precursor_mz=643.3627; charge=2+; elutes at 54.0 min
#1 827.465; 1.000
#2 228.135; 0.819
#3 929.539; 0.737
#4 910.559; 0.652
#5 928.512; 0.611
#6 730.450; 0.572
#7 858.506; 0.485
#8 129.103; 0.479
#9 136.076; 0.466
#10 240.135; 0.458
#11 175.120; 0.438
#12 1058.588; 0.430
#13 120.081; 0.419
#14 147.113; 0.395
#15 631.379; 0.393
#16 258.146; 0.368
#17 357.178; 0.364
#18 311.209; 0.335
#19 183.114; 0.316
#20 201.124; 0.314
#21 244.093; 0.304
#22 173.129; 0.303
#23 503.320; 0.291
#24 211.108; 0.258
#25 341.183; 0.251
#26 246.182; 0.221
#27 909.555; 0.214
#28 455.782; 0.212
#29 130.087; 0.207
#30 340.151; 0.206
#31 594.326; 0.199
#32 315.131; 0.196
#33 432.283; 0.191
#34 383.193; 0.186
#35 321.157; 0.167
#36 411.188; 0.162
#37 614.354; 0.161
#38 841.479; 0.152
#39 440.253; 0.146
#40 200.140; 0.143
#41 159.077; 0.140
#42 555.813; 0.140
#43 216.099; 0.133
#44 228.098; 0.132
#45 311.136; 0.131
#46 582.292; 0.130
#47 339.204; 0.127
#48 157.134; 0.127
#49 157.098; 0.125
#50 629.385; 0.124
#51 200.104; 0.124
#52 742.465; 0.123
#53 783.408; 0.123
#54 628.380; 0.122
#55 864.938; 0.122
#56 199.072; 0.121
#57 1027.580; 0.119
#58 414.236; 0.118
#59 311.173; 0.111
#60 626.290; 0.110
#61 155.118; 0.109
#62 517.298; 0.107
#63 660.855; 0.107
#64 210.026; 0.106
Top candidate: LNEAQVQASVVK
Confidence: 0.99
Also possible: nothing close
Elemental formula: C55H96N16O19 | Monoisotopic mass: 1284.7038 Da | Bond coverage: 9 of 11 | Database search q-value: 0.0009 | Specificity: one end was not made by the enzyme | Residues the ladder does not order: L1-N2, S9-V10
Ions assigned: 129.103 is y1-H2O+ | 130.087 is y1-NH3+ | 147.113 is y1+ | 200.140 is a2+ | 211.108 is b2-NH3+ | 228.135 is b2+ | 240.135 is int. ASV-H2O | 246.182 is y2+ | 258.146 is int. ASV | 315.131 is int. NEA | 340.151 is b3-NH3+ | 357.178 is b3+ | 411.188 is b4-NH3+ | 432.283 is y4+ | 503.320 is y5+ | 614.354 is y6-NH3+ | 631.379 is y6+ | 730.450 is y7+ | 783.408 is b7+ | 841.479 is y8-NH3+ | 858.506 is y8+ | 929.539 is y9+ | 1058.588 is y10+

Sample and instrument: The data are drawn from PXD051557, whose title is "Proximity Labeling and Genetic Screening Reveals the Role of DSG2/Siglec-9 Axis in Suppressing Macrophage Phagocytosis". Material from Homo sapiens was analysed. Sample details: strain: A375 melanoma cell line; material: cells; extract: streptavidin enrichment of biotinylated proteins. Protease used: trypsin. Fragmentation was carried out by HCD, with Q Exactive as the instrument.